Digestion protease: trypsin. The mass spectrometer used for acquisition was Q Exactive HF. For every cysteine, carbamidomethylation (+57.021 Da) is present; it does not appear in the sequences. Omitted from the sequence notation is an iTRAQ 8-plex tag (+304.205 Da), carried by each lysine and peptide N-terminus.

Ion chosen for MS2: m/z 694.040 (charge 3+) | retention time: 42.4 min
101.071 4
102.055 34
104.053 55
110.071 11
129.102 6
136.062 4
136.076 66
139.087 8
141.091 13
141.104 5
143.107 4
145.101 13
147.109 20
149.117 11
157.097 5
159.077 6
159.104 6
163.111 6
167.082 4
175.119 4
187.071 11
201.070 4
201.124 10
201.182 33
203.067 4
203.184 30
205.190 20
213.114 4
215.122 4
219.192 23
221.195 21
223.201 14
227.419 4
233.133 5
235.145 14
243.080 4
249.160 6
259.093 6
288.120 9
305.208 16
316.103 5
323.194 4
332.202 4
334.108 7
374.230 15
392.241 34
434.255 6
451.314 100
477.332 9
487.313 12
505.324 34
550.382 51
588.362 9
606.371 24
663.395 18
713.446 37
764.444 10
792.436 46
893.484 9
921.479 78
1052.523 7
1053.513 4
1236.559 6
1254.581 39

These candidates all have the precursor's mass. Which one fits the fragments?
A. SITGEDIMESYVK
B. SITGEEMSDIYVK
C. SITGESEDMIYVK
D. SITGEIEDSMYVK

The peptide is SITGEEMSDIYVK (B).

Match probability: 0.99
Fragment annotation:
451.314 y1
550.382 y2
713.446 y3
392.241 b1
505.324 b2
606.371 b3
663.395 b4
792.436 b5
921.479 b6
1052.523 b7
1254.581 b9
487.313 b2-H2O
588.362 b3-H2O
1236.559 b9-H2O
477.332 a2
764.444 a5
893.484 a6
159.077 int TG
187.071 int GE
203.067 int SD
259.093 int EE
102.055 imm(E)
104.053 imm(M)
136.076 imm(Y)